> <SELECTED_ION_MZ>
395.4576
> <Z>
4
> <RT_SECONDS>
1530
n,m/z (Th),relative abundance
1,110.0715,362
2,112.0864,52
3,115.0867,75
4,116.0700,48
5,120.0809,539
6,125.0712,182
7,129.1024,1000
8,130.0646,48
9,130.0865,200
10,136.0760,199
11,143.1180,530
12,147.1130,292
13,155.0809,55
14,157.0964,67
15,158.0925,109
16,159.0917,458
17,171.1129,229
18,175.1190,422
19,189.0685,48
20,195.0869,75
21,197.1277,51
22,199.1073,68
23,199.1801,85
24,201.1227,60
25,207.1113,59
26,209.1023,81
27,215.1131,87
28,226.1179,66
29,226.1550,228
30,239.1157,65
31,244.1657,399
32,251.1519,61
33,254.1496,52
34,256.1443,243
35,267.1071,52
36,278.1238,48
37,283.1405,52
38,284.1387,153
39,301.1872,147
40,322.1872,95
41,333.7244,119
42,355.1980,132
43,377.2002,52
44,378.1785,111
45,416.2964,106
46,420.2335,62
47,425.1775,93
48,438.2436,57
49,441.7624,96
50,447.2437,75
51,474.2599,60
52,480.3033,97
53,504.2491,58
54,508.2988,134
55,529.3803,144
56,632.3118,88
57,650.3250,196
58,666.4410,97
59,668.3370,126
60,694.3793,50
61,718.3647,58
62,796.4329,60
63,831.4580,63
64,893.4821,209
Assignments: 147.1130 -> y1+, 244.1657 -> y2+, 474.2599 -> y4+, 668.3370 -> y6+, 796.4329 -> y7+, 893.4821 -> y8+, 447.2437 -> y8++, 189.0685 -> b2+, 129.1024 -> y1-H2O+, 130.0865 -> y1-NH3+, 226.1550 -> y2-H2O+, 355.1980 -> y3-H2O+, 650.3250 -> y6-H2O+, 438.2436 -> y8-H2O++, 284.1387 -> b3-H2O+, 420.2335 -> int. PKGH, 425.1775 -> int. GHTE, 110.0715 -> imm(H), 159.0917 -> imm(W)
Top candidate: MGITPWPKGHTEPK
Match confidence: 99%
Alternative assignments: none close
Formula: C72H111N19O19S; Share of listed intensity explained: 44%; Measured neutral mass: 1577.801 Da

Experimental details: Experimental condition: run type: standard. MS2 fragmentation method: HCD. No biological sample was used; the peptides were synthesised.